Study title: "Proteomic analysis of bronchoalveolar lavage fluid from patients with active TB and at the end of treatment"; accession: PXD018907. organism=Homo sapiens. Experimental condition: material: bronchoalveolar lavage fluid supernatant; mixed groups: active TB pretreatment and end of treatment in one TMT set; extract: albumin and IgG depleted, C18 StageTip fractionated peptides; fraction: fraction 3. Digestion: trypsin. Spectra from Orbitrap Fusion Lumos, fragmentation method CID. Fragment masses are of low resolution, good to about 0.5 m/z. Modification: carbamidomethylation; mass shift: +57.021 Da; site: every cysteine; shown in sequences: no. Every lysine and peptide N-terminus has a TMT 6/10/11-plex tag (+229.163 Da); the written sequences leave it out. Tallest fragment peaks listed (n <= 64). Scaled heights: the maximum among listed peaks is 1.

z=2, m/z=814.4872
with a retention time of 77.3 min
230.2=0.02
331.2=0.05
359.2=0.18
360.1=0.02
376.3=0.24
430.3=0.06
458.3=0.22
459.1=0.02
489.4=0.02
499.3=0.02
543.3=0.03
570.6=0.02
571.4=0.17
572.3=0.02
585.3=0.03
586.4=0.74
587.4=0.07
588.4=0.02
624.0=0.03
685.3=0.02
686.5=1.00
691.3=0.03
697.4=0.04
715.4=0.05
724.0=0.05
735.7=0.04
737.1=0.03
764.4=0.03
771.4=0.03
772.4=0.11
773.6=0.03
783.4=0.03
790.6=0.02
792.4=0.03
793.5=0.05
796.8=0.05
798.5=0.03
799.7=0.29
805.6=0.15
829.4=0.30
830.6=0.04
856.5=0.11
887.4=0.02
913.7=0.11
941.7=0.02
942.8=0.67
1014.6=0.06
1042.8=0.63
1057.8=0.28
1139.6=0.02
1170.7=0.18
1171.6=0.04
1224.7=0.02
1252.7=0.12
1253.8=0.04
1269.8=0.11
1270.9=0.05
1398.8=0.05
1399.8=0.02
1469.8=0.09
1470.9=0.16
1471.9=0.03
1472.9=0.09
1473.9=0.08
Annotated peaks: 376.3 y(1) +K, 489.4 y(2) +I, 586.4 y(3) +P, 715.4 y(4) +E, 772.4 y(5) +G, 829.4 y(6) +G, 942.8 y(7) +L, 1057.8 y(8) +D, 1170.7 y(9) +I, 1269.8 y(10) +V, 359.2 b(1) +E, 458.3 b(2) +V, 571.4 b(3) +I, 686.5 b(4) +D, 799.7 b(5) +L, 856.5 b(6) +G, 913.7 b(7) +G, 1139.6 b(9) +EP, 1252.7 b(10) +I, 697.4 y(4)-H2O, 331.2 a(1), 430.3 a(2), 543.3 a(3), 1014.6 a(8), 805.6 p-H2O 2+, 360.1 b(1) isotope, 459.1 b(2) isotope, 572.3 b(3) isotope, 587.4 y(3) isotope, 773.6 y(5) isotope, 830.6 y(6) isotope, 1171.6 y(9) isotope, 1253.8 b(10) isotope, 1270.9 y(10) isotope
Peptide: EVIDLGGEPIK
Conf.: 99%
Also possible: none in contention
Calculated mass: 1626.9598 Da
Precursor error: +0.0 ppm
Share of listed intensity explained: 76%
Backbone bonds with an ion: 10 of 10